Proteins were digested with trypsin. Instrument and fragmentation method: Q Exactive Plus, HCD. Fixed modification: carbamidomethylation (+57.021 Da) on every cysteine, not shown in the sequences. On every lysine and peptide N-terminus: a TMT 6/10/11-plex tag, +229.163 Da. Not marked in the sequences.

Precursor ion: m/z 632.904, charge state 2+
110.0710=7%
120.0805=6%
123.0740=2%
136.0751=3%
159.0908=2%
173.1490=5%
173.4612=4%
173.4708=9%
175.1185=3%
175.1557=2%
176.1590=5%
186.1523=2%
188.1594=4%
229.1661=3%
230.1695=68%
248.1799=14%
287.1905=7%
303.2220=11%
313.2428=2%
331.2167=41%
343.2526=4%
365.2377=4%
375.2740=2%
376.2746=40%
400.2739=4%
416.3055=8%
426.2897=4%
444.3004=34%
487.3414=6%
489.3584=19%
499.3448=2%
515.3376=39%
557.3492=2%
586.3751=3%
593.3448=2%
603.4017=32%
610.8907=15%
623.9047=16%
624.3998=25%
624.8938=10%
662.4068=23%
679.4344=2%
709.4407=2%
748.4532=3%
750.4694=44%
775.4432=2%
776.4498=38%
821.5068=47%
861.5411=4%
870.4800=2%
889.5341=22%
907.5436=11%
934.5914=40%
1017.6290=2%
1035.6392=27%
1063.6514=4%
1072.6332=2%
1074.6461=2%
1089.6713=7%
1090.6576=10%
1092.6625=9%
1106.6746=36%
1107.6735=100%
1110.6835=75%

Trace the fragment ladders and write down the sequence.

Precursor m/z 632.904, charge 2+, neutral mass 1263.793 Da.

y series read C-terminus first; origin at water plus a proton (19.018):
y1 376.2746: +357.2568 = K(+229.16)
y2 489.3584: +113.0838 = L/I
y3 603.4017: +114.0433 = N
y4 750.4694: +147.0677 = F
y5 821.5068: +71.0374 = A
y6 934.5914: +113.0846 = L/I
Whole peptide (MH+) minus the last y ion: 330.21 = T with the terminal +229.16

From a start of one proton (1.007), the b ions read from the N-terminal end:
b1 331.2167: +330.2094 = T with the terminal +229.16
b2 444.3004: +113.0837 = L/I
b3 515.3376: +71.0372 = A
b4 662.4068: +147.0692 = F
b5 776.4498: +114.0430 = N
b6 889.5341: +113.0843 = L/I
Beyond the last b ion, up to the whole peptide (MH+, less water): 357.26 = K(+229.16)

The match is the peptide TLAFNLK. Its calculated mass is 1263.796 Da. Note that the steps do not separate L from I.

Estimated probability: 99%
What each peak is: {"y1": 376.2746, "y2": 489.3584, "y3": 603.4017, "y4": 750.4694, "y5": 821.5068, "y6": 934.5914, "b1": 331.2167, "b2": 444.3004, "b3": 515.3376, "b4": 662.4068, "b5": 776.4498, "b6": 889.5341, "y3-NH3": 586.3751, "b2-H2O": 426.2897, "a1": 303.2220, "a2": 416.3055, "a3": 487.3414, "a5": 748.4532, "a6": 861.5411, "p-H2O^2": 623.9047, "F immonium": 120.0805, "cleaved tag": 230.1695}